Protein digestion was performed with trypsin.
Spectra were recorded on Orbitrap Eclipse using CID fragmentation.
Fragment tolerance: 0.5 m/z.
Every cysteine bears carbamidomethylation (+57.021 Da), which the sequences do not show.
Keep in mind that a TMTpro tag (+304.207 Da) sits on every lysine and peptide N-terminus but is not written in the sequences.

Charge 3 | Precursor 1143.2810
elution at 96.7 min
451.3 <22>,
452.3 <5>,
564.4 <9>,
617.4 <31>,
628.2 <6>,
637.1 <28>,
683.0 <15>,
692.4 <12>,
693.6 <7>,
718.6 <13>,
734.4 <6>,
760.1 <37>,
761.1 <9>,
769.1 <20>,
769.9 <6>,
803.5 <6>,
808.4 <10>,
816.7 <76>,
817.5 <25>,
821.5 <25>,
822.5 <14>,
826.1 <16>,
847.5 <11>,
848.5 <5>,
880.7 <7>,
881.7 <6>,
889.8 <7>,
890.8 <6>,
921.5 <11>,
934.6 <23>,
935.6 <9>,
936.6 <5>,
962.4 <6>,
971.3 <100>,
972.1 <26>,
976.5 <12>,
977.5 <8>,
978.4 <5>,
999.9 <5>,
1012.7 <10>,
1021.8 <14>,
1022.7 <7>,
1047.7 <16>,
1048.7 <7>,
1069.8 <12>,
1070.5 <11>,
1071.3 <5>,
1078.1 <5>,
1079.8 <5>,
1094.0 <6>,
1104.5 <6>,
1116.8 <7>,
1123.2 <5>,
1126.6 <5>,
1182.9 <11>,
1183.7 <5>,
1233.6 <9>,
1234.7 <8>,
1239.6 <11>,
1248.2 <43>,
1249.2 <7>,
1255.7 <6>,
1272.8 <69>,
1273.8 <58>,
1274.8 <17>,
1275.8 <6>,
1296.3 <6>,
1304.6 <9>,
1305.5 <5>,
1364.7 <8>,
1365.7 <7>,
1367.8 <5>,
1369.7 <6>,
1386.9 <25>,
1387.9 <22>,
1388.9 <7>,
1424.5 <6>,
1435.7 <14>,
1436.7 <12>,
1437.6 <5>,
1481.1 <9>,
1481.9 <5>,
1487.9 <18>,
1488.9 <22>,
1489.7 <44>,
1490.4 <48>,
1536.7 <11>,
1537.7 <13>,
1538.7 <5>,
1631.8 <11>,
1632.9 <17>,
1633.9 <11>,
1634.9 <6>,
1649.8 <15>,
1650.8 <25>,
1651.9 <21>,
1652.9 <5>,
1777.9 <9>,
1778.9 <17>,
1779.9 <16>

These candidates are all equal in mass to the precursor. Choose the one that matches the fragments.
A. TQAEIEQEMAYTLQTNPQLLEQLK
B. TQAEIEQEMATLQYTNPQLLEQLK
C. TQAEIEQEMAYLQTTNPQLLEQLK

B, that is, TQAEIEQEMATLQYTNPQLLEQLK.

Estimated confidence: 99%
Matched peaks:
m/z 451.3: y1
m/z 452.3: y1 iso1
m/z 564.4: y2
m/z 617.4: b8²⁺
m/z 637.1: y8²⁺
m/z 692.4: y3
m/z 734.4: b4
m/z 803.5: y4-H2O
m/z 816.7: b12-H2O²⁺
m/z 821.5: y4
m/z 822.5: y4 iso1
m/z 847.5: b5
m/z 848.5: b5 iso1
m/z 934.6: y5
m/z 935.6: y5 iso1
m/z 971.3: b14²⁺
m/z 976.5: b6
m/z 977.5: b6 iso1
m/z 1012.7: b15-H2O²⁺
m/z 1021.8: b15²⁺
m/z 1047.7: y6
m/z 1048.7: y6 iso1
m/z 1069.8: b16-H2O²⁺
m/z 1104.5: b7
m/z 1233.6: b8
m/z 1234.7: b8 iso1
m/z 1255.7: y8-NH3
m/z 1272.8: y8
m/z 1273.8: y8 iso1
m/z 1304.6: b20²⁺
m/z 1364.7: b9
m/z 1365.7: b9 iso1
m/z 1369.7: y9-NH3
m/z 1386.9: y9
m/z 1387.9: y9 iso1
m/z 1435.7: b10
m/z 1436.7: b10 iso1
m/z 1487.9: y10
m/z 1489.7: b23²⁺
m/z 1536.7: b11
m/z 1631.8: b12-H2O
m/z 1632.9: y11-H2O
m/z 1649.8: b12
m/z 1650.8: y11
m/z 1651.9: y11 iso1
m/z 1777.9: b13
m/z 1778.9: y12
m/z 1779.9: y12 iso1